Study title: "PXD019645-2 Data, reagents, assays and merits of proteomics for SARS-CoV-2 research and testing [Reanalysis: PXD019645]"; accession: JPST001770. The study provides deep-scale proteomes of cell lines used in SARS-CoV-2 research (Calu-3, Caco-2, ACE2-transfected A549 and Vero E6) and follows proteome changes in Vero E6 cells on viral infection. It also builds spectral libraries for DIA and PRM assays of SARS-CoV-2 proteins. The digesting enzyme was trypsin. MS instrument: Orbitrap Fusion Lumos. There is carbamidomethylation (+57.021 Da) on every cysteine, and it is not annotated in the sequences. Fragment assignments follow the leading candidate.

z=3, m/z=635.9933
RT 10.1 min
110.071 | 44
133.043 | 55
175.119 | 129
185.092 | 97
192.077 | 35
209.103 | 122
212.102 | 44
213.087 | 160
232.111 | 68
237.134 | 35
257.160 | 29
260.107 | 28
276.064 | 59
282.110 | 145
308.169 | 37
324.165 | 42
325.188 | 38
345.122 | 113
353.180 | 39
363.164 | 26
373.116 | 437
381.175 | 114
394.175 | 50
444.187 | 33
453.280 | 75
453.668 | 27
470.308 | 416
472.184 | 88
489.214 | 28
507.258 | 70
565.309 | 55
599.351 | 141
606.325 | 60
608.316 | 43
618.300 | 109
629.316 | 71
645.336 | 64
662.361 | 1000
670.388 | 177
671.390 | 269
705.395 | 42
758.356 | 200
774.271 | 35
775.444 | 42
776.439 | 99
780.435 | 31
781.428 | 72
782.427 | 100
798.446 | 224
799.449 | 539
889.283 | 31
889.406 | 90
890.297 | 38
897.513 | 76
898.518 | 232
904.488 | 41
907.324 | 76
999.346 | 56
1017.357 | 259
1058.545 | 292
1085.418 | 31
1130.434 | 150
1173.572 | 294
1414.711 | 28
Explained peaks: {"110.071": "immonium H", "133.043": "immonium C(cam)", "209.103": "b2", "308.169": "b3", "394.175": "y3", "507.258": "y4", "606.325": "y5", "629.316": "b6", "705.395": "y6", "758.356": "b7", "776.439": "y7", "889.406": "b8", "904.488": "y8", "1414.711": "y12"}
Potential peptides:
1) AHVSPHEMLQAVVLCSK (confidence 90%)
PTMs: only the fixed ones; Calculated mass: 1904.9601 Da; Explained intensity: 13%; Bond coverage: 12 of 16; Residues the ladder does not order: A1-H2, S4-P5, C15-K17
Probably co-isolated: SGM(ox)SHEEDQLIPNLYR (3+), giving y1 175.119, y4 565.309, y5 662.361, b7 774.271, y6 775.444, b9 1017.357, b10 1130.434